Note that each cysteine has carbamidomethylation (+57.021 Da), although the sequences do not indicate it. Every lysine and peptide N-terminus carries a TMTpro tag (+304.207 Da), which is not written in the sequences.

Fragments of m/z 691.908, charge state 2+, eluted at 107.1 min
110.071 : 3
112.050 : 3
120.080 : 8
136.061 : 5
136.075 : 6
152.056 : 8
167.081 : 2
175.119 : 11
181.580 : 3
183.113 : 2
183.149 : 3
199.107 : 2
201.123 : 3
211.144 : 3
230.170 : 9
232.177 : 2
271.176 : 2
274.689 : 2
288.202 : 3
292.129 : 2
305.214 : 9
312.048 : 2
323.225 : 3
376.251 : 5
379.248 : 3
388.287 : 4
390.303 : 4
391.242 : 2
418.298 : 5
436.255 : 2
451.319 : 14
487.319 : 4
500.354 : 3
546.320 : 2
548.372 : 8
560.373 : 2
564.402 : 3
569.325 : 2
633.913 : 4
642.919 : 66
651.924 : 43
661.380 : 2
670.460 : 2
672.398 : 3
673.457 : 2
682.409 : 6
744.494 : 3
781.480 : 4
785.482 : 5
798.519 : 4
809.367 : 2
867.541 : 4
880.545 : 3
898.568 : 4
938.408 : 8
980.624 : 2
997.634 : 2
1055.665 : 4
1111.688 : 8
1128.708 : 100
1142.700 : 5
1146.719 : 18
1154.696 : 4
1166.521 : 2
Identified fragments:
175.119,y1
271.176,y2-NH3
288.202,y2
305.214,cleaved tag
390.303,a1
418.298,b1
487.319,b2-H3PO4
500.354,y4
642.919,precursor-H3PO4++
670.460,y6
672.398,b4-H3PO4
785.482,b5-H3PO4
798.519,y7
867.541,y8-H3PO4
898.568,b6-H3PO4
997.634,b7-H3PO4
Best match: LS(ph)QGILVIR (confident)
Mods: phosphorylation on S2 | Calculated mass: 1381.8019 Da | Protein match: Probable splicing factor YJU2B (Yju2b, Q9D516) | Taxon: Mus musculus | Observed mass: 1381.801 Da

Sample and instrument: Material from Mus musculus was analysed. Sample conditions: material: chondrocytes; extract: phosphopeptide enriched (Fe-NTA); fraction: 07. Protein cleavage by trypsin. Instrument | Orbitrap Fusion Lumos.